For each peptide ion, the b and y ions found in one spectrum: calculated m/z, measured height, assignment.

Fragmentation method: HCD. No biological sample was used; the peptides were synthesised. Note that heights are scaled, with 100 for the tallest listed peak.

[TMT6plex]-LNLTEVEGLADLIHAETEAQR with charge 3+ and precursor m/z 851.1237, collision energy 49
175.119 [37.0%] [y_1], 303.178 [4.0%] [y_2], 343.254 [43.0%] [b_1], 374.215 [18.0%] [y_3]
457.297 [85.0%] [b_2], 471.225 [2.0%] [y_8(2+)], 503.257 [4.0%] [y_4], 570.381 [41.0%] [b_3]
604.305 [15.0%] [y_5], 671.429 [43.0%] [b_4], 733.348 [13.0%] [y_6], 800.472 [100.0%] [b_5]
804.385 [27.0%] [y_7], 899.540 [23.0%] [b_6], 941.444 [13.0%] [y_8], 1028.583 [14.0%] [b_7]
1054.528 [3.0%] [y_9], 1085.604 [22.0%] [b_8], 1167.612 [3.0%] [y_10], 1198.688 [2.0%] [b_9]
1384.752 [4.0%] [b_11]

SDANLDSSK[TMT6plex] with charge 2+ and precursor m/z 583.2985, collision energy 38
203.066 [35.0%] [b_2], 274.103 [20.0%] [b_3], 376.276 [28.0%] [y_1], 388.146 [14.0%] [b_4]
463.308 [35.0%] [y_2], 501.230 [8.0%] [b_5], 550.340 [77.0%] [y_3], 665.367 [100.0%] [y_4]
778.451 [23.0%] [y_5], 892.494 [6.0%] [y_6]

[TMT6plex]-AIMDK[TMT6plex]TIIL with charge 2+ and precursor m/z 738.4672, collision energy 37
245.186 [3.0%] [y_2], 301.207 [33.0%] [b_1], 414.291 [22.0%] [b_2], 459.318 [2.0%] [y_4]
509.312 [17.0%] [b_5(2+)], 545.332 [11.0%] [b_3], 559.836 [83.0%] [b_6(2+)], 588.367 [1.0%] [y_8(2+)]
616.378 [100.0%] [b_7(2+)], 660.359 [44.0%] [b_4], 672.920 [62.0%] [b_8(2+)], 816.576 [22.0%] [y_5]
931.603 [10.0%] [y_6], 1017.617 [1.0%] [b_5], 1062.643 [9.0%] [y_7], 1118.664 [2.0%] [b_6]
1175.727 [7.0%] [y_8], 1231.748 [1.0%] [b_7]

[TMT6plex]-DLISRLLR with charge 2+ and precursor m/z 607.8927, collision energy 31
175.119 [54.0%] [y_1], 288.203 [4.0%] [y_2], 345.197 [41.0%] [b_1], 401.287 [7.0%] [y_3]
407.753 [4.0%] [b_5(2+)], 435.798 [100.0%] [y_7(2+)], 458.281 [8.0%] [b_2], 464.295 [3.0%] [b_6(2+)]
520.837 [19.0%] [b_7(2+)], 557.388 [4.0%] [y_4], 571.365 [10.0%] [b_3], 644.420 [7.0%] [y_5]
658.397 [3.0%] [b_4], 757.504 [6.0%] [y_6], 814.498 [5.0%] [b_5], 870.588 [30.0%] [y_7]
927.582 [5.0%] [b_6], 1040.667 [39.0%] [b_7]

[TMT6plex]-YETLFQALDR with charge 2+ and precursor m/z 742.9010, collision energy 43
175.119 [100.0%] [y_1], 290.146 [4.0%] [y_2], 393.234 [37.0%] [b_1], 403.230 [2.0%] [y_3]
474.267 [5.0%] [y_4], 522.276 [18.0%] [b_2], 602.326 [3.0%] [y_5], 623.324 [26.0%] [b_3]
736.408 [37.0%] [b_4], 749.394 [6.0%] [y_6], 862.478 [5.0%] [y_7], 883.476 [16.0%] [b_5]
963.526 [9.0%] [y_8], 1011.535 [8.0%] [b_6], 1082.572 [2.0%] [b_7], 1092.568 [6.0%] [y_9]
1310.683 [6.0%] [b_9]

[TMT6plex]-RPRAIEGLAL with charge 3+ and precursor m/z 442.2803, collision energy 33
132.102 [46.0%] [y_1], 203.139 [25.0%] [y_2], 320.216 [1.0%] [b_3(2+)], 386.271 [2.0%] [b_1]
412.277 [1.0%] [b_5(2+)], 476.798 [10.0%] [b_6(2+)], 505.309 [91.0%] [b_7(2+)], 561.851 [100.0%] [b_8(2+)]
597.369 [55.0%] [b_9(2+)], 1009.610 [1.0%] [b_7]

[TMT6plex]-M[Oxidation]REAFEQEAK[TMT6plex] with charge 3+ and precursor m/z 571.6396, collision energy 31
224.160 [4.0%] [y_2(2+)], 267.157 [6.0%] [b_2(2+)], 331.678 [14.0%] [b_3(2+)], 352.711 [7.0%] [y_4(2+)]
367.197 [7.0%] [b_4(2+)], 376.276 [54.0%] [y_1], 417.232 [2.0%] [y_5(2+)], 440.731 [7.0%] [b_5(2+)]
447.313 [100.0%] [y_2], 490.766 [2.0%] [y_6(2+)], 505.252 [62.0%] [b_6(2+)], 526.285 [5.0%] [y_7(2+)]
569.282 [24.0%] [b_7(2+)], 576.355 [62.0%] [y_3], 633.803 [37.0%] [b_8(2+)], 668.857 [27.0%] [y_9(2+)]
704.414 [62.0%] [y_4], 833.457 [14.0%] [y_5], 980.525 [6.0%] [y_6], 1009.497 [5.0%] [b_6]
1051.562 [10.0%] [y_7], 1180.605 [4.0%] [y_8], 1337.636 [2.0%] [b_9]

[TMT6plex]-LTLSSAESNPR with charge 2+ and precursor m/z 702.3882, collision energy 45
175.119 [84.2%] [y_1], 272.172 [100.0%] [y_2], 343.254 [89.5%] [b_1], 386.215 [10.5%] [y_3]
444.302 [89.5%] [b_2], 473.247 [63.1%] [y_4], 557.386 [43.8%] [b_3], 602.289 [5.3%] [y_5]
644.418 [40.4%] [b_4], 673.326 [8.8%] [y_6], 731.450 [49.1%] [b_5], 760.358 [12.3%] [y_7]
802.487 [31.6%] [b_6], 847.390 [22.8%] [y_8], 931.530 [26.3%] [b_7], 960.474 [17.5%] [y_9]
1018.562 [7.0%] [b_8], 1061.522 [26.3%] [y_10], 1132.605 [3.5%] [b_9], 1229.657 [5.3%] [b_10]

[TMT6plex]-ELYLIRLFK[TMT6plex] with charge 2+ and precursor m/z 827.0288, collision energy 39
359.213 [100.0%] [b_1], 376.276 [67.0%] [y_1], 453.310 [7.0%] [y_5(2+)], 472.297 [59.0%] [b_2]
509.318 [11.0%] [b_6(2+)], 523.344 [43.0%] [y_2], 565.860 [6.0%] [b_7(2+)], 591.384 [12.0%] [y_7(2+)]
635.360 [70.0%] [b_3], 639.395 [16.0%] [b_8(2+)], 647.926 [82.0%] [y_8(2+)], 748.444 [76.0%] [b_4]
792.529 [19.0%] [y_4], 861.528 [39.0%] [b_5], 905.613 [13.0%] [y_5], 1017.629 [21.0%] [b_6]
1018.697 [14.0%] [y_6], 1181.761 [18.0%] [y_7], 1277.782 [12.0%] [b_8], 1294.845 [26.0%] [y_8]

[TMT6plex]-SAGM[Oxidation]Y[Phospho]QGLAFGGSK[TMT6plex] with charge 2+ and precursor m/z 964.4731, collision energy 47
317.202 [100.0%] [b_1], 376.276 [55.0%] [y_1], 388.239 [56.0%] [b_2], 445.261 [68.0%] [b_3]
463.308 [24.0%] [y_2], 520.329 [25.0%] [y_3], 577.351 [48.0%] [y_4], 592.296 [6.0%] [b_4]
724.419 [29.0%] [y_5], 795.456 [19.0%] [y_6], 908.540 [5.0%] [y_7], 965.562 [9.0%] [y_8]
1093.620 [2.0%] [y_9]

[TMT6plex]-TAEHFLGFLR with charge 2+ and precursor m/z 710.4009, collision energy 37
175.119 [100.0%] [y_1], 288.203 [13.7%] [y_2], 331.218 [45.2%] [b_1], 402.255 [26.0%] [b_2]
408.216 [71.2%] [b_5(2+)], 445.256 [4.1%] [y_7(2+)], 464.758 [26.0%] [b_6(2+)], 492.293 [24.7%] [y_4]
493.269 [89.0%] [b_7(2+)], 531.298 [94.5%] [b_3], 566.803 [11.0%] [b_8(2+)], 605.377 [26.0%] [y_5]
668.357 [95.9%] [b_4], 752.445 [28.8%] [y_6], 815.425 [42.5%] [b_5], 889.504 [78.1%] [y_7]
928.509 [20.6%] [b_6], 985.530 [24.7%] [b_7], 1018.547 [24.7%] [y_8], 1089.584 [46.6%] [y_9]
1132.599 [17.8%] [b_8]

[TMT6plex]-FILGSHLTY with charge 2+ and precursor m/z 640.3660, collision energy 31
182.081 [2.0%] [y_1], 283.129 [6.0%] [y_2], 377.239 [3.0%] [b_1], 396.213 [1.0%] [y_3]
442.763 [100.0%] [b_6(2+)], 490.323 [6.0%] [b_2], 499.305 [29.0%] [b_7(2+)], 533.272 [2.0%] [y_4]
549.829 [35.0%] [b_8(2+)], 603.407 [6.0%] [b_3], 660.428 [13.0%] [b_4], 747.460 [80.0%] [b_5]
884.519 [22.0%] [b_6], 997.603 [2.0%] [b_7]

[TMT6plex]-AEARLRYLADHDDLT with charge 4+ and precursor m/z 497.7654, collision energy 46
120.066 [15.0%] [y_1], 233.150 [1.0%] [y_2], 301.207 [15.0%] [b_1], 309.529 [4.0%] [b_6(3+)]
329.198 [6.0%] [b_4(2+)], 363.884 [2.0%] [b_7(3+)], 385.740 [1.0%] [b_5(2+)], 401.578 [2.0%] [b_8(3+)]
425.257 [4.0%] [b_9(3+)], 430.250 [32.0%] [b_2], 463.600 [100.0%] [b_10(3+)], 463.790 [2.0%] [b_6(2+)]
501.287 [3.0%] [b_3], 509.286 [5.0%] [b_11(3+)], 545.322 [1.0%] [b_7(2+)], 547.628 [3.0%] [b_12(3+)]
585.971 [1.0%] [b_13(3+)], 601.864 [2.0%] [b_8(2+)], 637.383 [4.0%] [b_9(2+)], 694.896 [4.0%] [b_10(2+)]

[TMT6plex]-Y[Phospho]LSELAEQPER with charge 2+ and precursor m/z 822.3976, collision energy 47
175.119 [100.0%] [y_1], 304.162 [5.0%] [y_2], 401.214 [46.0%] [y_3], 473.200 [69.0%] [b_1]
529.273 [25.0%] [y_4], 586.284 [22.0%] [b_2], 658.315 [6.0%] [y_5], 673.316 [19.0%] [b_3]
729.353 [8.0%] [y_6], 802.359 [59.0%] [b_4], 842.437 [11.0%] [y_7], 915.443 [21.0%] [b_5]
971.479 [2.0%] [y_8], 986.480 [11.0%] [b_6], 1058.511 [6.0%] [y_9], 1115.522 [3.0%] [b_7]
1171.595 [3.0%] [y_10]